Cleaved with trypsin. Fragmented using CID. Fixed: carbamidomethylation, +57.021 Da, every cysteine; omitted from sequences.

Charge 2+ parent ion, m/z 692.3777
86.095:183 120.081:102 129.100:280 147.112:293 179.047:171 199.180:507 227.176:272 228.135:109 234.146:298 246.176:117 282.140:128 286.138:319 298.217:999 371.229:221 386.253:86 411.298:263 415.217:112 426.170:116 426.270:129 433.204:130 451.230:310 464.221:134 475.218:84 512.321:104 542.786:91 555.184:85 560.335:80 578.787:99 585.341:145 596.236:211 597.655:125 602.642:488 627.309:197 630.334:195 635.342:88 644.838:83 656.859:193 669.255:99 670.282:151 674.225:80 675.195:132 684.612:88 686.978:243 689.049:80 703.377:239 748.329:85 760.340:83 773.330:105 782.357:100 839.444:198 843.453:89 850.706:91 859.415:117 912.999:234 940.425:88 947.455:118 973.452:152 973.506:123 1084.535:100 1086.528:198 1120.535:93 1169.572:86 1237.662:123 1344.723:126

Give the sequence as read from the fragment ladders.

The precursor at m/z 692.3777 with charge 2+ has a neutral mass of 1382.741 Da.

y ladder (C-terminus first), start = water + proton (19.018):
y1 147.112: +128.094 = K
y2 234.146: +87.034 = S
y(n) 760.340: +526.194 = a stretch of undetermined residues
y(n) 859.415: +99.075 = V
y(n) 973.452: +114.037 = N
y(n) 1086.528: +113.076 = L/I
Last y ion to MH+: 297.22 = a stretch of undetermined residues

b series from the N-terminal end, starting value H+ (1.007):
b2 227.176: +226.169 = a mass that would fit L/I + L/I
b3 298.217: +71.041 = A
b4 411.298: +113.081 = L/I
b(n) 1237.662: +826.364 = a stretch of undetermined residues
Last b ion to whole peptide (MH+, less water): 128.08 = K

That gives [226.169 Da]ALNV[526.194 Da]SK; these steps do not settle the rest. Read L as L or I.

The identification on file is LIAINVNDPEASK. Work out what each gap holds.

LI weighs 226.168, for the gap of 226.169.
NDPEA weighs 526.202, for the gap of 526.194.
Whole peptide: calculated 1382.741 Da, measured 1382.741.

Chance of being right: 0.99
Marked peaks:
86.095,imm(L/I)
147.112,y1
199.180,a2
227.176,b2
234.146,y2
298.217,b3
411.298,b4
760.340,y7
859.415,y8
973.452,y9
1086.528,y10
1237.662,b12